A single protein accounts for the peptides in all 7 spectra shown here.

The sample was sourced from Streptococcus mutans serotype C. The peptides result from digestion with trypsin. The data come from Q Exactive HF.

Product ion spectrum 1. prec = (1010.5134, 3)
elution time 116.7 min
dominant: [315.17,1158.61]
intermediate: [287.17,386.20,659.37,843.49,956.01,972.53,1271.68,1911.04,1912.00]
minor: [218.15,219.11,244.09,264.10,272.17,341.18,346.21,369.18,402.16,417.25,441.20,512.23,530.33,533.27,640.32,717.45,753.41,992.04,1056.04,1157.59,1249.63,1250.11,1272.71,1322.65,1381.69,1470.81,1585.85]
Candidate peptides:
1. SNIAFGQSDQAPLDDAKIWEALELAQAK | 99%
Ion assignments: 218.15 (y2), 219.11 (int(AF)), 244.09 (int(DQ)), 287.17 (a3), 315.17 (b3), 346.21 (y3), 369.18 (b4-NH3), 386.20 (b4), 402.16 (int(SDQA)), 417.25 (y4), 441.20 (int(PLDD)), 512.23 (int(PLDDA)), 530.33 (y5), 533.27 (b5), 659.37 (y6), 843.49 (y8), 956.01 (y17 2+), 972.53 (y9), 1158.61 (y10), 1271.68 (y11), 1322.65 (y24 2+), 1470.81 (y13), 1585.85 (y14), 1911.04 (y17)

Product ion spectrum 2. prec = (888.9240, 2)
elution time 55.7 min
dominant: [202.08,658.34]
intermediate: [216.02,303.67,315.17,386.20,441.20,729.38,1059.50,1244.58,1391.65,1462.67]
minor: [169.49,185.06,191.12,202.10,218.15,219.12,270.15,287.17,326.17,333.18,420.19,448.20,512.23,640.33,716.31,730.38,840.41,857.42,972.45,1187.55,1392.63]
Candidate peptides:
1. SNIAFGQSDQAPLDDAK | 99%
Ion assignments: 185.06 (b2-NH3), 202.08 (b2), 218.15 (y2), 287.17 (a3), 315.17 (b3), 326.17 (int(PLD)), 333.18 (y3), 386.20 (b4), 420.19 (int(FGQS)), 441.20 (int(PLDD)), 448.20 (y4), 512.23 (int(PLDDA)), 640.33 (y6-H2O), 658.34 (y6), 729.38 (y7), 840.41 (y8-NH3), 1059.50 (y10), 1187.55 (y11), 1244.58 (y12), 1391.65 (y13), 1462.67 (y14)

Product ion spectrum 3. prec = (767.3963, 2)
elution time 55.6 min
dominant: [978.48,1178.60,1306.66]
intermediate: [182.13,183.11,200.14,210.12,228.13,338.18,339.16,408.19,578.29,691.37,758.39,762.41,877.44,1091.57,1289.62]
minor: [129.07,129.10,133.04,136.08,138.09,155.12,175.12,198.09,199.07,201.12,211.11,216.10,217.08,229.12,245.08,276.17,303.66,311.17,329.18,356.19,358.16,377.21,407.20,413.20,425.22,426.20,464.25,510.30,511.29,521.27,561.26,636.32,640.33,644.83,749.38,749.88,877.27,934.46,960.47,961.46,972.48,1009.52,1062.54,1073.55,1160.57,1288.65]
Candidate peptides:
1. QVQSLTDALNSTTR | 99%
Ion assignments: 175.12 (y1), 183.11 (int(SL-H2O)), 198.09 (int(QS-H2O)), 199.07 (int(TD-H2O)), 200.14 (a2), 201.12 (int(SL)), 210.12 (b2-H2O), 211.11 (b2-NH3), 216.10 (int(QS)), 217.08 (int(TD)), 228.13 (b2), 276.17 (y2), 311.17 (int(QSL-H2O)), 329.18 (int(QSL)), 338.18 (b3-H2O), 339.16 (b3-NH3), 356.19 (b3), 377.21 (y3), 425.22 (b4-H2O), 426.20 (b4-NH3), 464.25 (y4), 561.26 (y5-NH3), 578.29 (y5), 640.33 (b6-NH3), 644.83 (y12-H2O 2+), 691.37 (y6), 758.39 (p-H2O 2+), 762.41 (y7), 877.44 (y8), 960.47 (y9-H2O), 961.46 (y9-NH3), 978.48 (y9), 1073.55 (y10-H2O), 1091.57 (y10), 1178.60 (y11), 1288.65 (y12-H2O), 1289.62 (y12-NH3), 1306.66 (y12)

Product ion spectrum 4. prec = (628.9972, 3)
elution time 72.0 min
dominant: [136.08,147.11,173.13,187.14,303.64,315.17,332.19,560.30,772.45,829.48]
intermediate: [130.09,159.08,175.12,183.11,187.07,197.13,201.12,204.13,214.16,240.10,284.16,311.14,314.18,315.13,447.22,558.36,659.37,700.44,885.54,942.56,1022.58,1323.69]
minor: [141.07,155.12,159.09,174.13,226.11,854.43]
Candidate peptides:
1. ISTIM(+15.99)DADHILVLDQGK | 99%
Ion assignments: 130.09 (y1-NH3), 147.11 (y1), 159.08 (int(DA-CO)), 173.13 (a2), 183.11 (b2-H2O), 187.07 (int(DA)), 201.12 (b2), 204.13 (y2), 284.16 (b3-H2O), 314.18 (y3-H2O), 315.17 (y3-NH3), 332.19 (y3), 447.22 (y4), 560.30 (y5), 659.37 (y6), 772.45 (y7), 885.54 (y8), 1323.69 (y12)

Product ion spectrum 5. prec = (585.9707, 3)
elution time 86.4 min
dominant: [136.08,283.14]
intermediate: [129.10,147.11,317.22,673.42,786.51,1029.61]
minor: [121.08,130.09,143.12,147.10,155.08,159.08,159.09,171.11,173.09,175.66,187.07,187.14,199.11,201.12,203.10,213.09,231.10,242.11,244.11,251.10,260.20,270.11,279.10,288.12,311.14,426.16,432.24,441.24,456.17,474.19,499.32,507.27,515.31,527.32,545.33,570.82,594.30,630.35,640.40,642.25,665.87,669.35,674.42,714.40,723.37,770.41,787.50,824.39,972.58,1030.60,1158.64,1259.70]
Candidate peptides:
1. FYDATEGWIKIDGIK | 99%
Ion assignments: 129.10 (y1-H2O), 130.09 (y1-NH3), 136.08 (imm(Y)), 143.12 (int(GI-CO)), 147.11 (y1), 155.08 (int(AT-H2O)), 159.08 (int(DA-CO)), 159.09 (imm(W)), 171.11 (int(GI)), 173.09 (int(AT)), 187.07 (int(DA)), 203.10 (int(TE-CO)), 213.09 (int(TE-H2O)), 231.10 (int(TE)), 244.11 (int(GW)), 251.10 (int(YD-CO)), 260.20 (y2), 270.11 (int(DAT-H2O)), 279.10 (int(YD)), 283.14 (a2), 288.12 (int(DAT)), 311.14 (b2), 317.22 (y3), 426.16 (b3), 432.24 (y4), 515.31 (y9 2+), 527.32 (y5-H2O), 545.33 (y5), 570.82 (y10-H2O 2+), 630.35 (y11 2+), 665.87 (y12 2+), 673.42 (y6), 786.51 (y7), 972.58 (y8), 1029.61 (y9), 1158.64 (y10), 1259.70 (y11)

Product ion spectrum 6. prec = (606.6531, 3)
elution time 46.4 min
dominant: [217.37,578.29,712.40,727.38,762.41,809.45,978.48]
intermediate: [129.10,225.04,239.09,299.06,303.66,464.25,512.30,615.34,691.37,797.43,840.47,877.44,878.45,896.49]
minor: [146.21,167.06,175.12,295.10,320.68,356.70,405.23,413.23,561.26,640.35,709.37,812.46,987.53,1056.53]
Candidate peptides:
1. QRQVQSLTDALNSTTR | 99%
Ion assignments: 175.12 (y1), 320.68 (b5 2+), 413.23 (b3), 464.25 (y4), 512.30 (b4), 561.26 (y5-NH3), 578.29 (y5), 640.35 (b5), 691.37 (y6), 709.37 (b6-H2O), 727.38 (b6), 762.41 (y7), 840.47 (b7), 877.44 (y8), 978.48 (y9), 1056.53 (b9)

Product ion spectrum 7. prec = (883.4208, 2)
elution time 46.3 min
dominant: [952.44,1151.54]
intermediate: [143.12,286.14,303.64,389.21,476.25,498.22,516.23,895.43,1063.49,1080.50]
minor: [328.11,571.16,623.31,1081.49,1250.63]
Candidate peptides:
1. GLDTEVAQGGTNFSGGQK | 99%
Ion assignments: 143.12 (a2), 286.14 (b3), 389.21 (y4), 476.25 (y5), 498.22 (b5-H2O), 516.23 (b5), 623.31 (y6), 895.43 (y9), 952.44 (y10), 1063.49 (y11-NH3), 1080.50 (y11), 1151.54 (y12), 1250.63 (y13)

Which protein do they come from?
ABC transporter ATP-binding protein (IGS65_003585, A0AAX1K4C0).

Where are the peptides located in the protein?
QRQVQSLTDALNSTTR (183-198), QVQSLTDALNSTTR (185-198), FYDATEGWIKIDGIK (401-415), SNIAFGQSDQAPLDDAK (444-460), SNIAFGQSDQAPLDDAKIWEALELAQAK (444-471), GLDTEVAQGGTNFSGGQK (480-497), ISTIMDADHILVLDQGK (550-566).

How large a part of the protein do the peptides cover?
They cover 16% of the protein, 94 of its 600 residues.